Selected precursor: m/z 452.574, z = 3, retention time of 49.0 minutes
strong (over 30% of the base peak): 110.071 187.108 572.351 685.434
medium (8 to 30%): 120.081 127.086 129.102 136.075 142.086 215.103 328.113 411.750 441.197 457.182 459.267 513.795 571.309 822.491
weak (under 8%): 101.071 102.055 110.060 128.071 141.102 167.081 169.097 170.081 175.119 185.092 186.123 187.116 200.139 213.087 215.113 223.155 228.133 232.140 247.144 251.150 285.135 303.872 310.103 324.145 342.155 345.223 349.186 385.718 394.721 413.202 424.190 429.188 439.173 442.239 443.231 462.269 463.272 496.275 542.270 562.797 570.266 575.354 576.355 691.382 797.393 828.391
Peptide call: DVDGFHIINIGR, probability 99%
Modifications: none
Formula: C60H94N18O18
Calculated mass: 1354.6993 Da
Matched intensity: 70%
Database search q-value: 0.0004
Protein: Bifunctional methylenetetrahydrofolate dehydrogenase/cyclohydrolase 2, mitochondrial (MTHFD2L, Q9H903)
Location: 167-178
Fragment assignments: 110.071 imm(H), 120.081 imm(F), 175.119 y(1), 187.108 a(2), 200.139 internal IN-28, 215.103 b(2), 215.113 y(2)-17, 223.155 internal HI-28, 228.133 internal IN, 232.140 y(2), 251.150 internal HI, 285.135 internal FH, 342.155 internal GFH, 345.223 y(3), 411.750 y(7)^2, 442.239 y(4)-17, 457.182 internal DGFH, 459.267 y(4), 513.795 y(9)^2, 571.309 y(10)^2, 572.351 y(5), 685.434 y(6), 822.491 y(7)

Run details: The sample was sourced from Homo sapiens. Recorded for this sample: material: right atrium biopsy; clinical group: mitral valve regurgitation; fraction: 10. Digestion of the proteins employed trypsin. Measured on Q Exactive (HCD).